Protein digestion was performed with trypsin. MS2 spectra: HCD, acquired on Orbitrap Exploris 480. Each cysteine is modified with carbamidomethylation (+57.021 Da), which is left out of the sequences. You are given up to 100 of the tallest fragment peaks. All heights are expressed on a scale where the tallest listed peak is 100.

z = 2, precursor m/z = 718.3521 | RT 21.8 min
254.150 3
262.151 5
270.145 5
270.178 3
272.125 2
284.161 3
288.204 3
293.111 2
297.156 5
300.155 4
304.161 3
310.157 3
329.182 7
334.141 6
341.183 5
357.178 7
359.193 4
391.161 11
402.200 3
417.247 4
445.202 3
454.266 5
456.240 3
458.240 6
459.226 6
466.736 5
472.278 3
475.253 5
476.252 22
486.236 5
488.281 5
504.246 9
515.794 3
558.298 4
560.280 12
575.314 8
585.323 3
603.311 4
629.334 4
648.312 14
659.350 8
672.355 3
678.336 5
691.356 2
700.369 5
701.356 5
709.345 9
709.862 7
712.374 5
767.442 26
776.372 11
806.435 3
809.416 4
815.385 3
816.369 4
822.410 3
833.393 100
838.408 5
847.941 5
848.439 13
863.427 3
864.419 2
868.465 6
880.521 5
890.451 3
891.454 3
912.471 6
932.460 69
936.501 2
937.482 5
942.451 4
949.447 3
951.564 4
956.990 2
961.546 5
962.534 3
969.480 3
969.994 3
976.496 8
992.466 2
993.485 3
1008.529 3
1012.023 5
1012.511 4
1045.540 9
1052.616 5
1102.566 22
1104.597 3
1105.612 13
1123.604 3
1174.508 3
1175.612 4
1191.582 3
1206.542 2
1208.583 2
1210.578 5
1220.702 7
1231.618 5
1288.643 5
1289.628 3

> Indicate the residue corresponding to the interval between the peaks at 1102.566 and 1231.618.
The observed gap, 129.052, agrees with the residue mass of glutamate (E), 129.043.

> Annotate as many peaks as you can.
y2: 304.161
y3: 417.247
y4: 488.281
y5: 648.312
y6: 776.372
y7: 833.393
y8: 932.460
y8++: 466.736
y9: 1045.540
y10: 1102.566
y11: 1231.618
y12: 1288.643
b3: 334.141
b4: 391.161
b5: 504.246
b6: 603.311
y7-H2O: 815.385
y7-NH3: 816.369
b5-H2O: 486.236
a5: 476.252
prec-H2O++: 709.345
internal EGL: 300.155
internal GEGL: 357.178

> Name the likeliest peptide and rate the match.
FGEGLVGQCALER
Match probability: 99%
Alternatives: -